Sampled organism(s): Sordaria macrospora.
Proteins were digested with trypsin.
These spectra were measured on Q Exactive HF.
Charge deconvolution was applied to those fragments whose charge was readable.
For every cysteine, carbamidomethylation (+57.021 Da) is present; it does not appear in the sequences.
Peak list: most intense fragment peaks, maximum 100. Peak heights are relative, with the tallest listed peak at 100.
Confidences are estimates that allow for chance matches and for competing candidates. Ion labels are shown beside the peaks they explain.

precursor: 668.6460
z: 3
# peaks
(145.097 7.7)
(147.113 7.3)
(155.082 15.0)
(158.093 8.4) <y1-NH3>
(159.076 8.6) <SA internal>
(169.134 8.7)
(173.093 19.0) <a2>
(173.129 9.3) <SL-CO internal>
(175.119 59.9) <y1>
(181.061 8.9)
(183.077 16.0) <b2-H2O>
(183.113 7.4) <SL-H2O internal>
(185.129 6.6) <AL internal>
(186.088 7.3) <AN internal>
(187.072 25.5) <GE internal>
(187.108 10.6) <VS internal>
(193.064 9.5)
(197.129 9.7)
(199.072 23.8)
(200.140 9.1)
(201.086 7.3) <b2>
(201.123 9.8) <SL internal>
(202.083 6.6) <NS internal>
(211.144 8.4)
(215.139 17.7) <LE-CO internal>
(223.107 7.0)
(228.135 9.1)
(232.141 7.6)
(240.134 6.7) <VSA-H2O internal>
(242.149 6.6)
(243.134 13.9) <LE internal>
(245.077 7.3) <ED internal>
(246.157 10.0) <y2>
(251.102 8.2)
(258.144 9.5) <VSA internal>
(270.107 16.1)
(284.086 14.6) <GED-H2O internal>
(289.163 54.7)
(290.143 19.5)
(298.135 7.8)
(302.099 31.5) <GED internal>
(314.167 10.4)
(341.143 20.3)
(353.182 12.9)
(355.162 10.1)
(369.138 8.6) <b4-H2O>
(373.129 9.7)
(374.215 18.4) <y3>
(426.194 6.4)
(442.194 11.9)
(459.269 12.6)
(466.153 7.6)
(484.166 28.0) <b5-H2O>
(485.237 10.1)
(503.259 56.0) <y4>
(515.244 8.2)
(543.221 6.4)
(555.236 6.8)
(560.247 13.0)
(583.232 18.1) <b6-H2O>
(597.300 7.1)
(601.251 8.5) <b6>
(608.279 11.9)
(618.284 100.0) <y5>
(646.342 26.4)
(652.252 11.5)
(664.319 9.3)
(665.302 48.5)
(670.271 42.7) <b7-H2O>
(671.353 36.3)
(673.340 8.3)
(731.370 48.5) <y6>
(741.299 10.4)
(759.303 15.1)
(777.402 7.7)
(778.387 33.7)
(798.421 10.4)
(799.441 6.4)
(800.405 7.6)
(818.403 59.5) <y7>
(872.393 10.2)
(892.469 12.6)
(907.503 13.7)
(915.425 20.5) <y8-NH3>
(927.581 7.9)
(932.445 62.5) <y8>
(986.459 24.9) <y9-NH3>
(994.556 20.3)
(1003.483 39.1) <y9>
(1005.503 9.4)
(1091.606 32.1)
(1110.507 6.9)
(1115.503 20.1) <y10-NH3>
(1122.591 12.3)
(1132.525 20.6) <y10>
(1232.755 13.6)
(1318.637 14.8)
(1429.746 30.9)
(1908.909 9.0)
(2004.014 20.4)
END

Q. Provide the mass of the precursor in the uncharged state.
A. 2002.916 Da, where the mass equals 3 times (m/z − 1.00728).

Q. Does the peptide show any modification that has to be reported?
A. Nope.

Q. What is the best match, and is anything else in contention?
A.
#1 EAGEDVSALEANSLDEQAR, 99%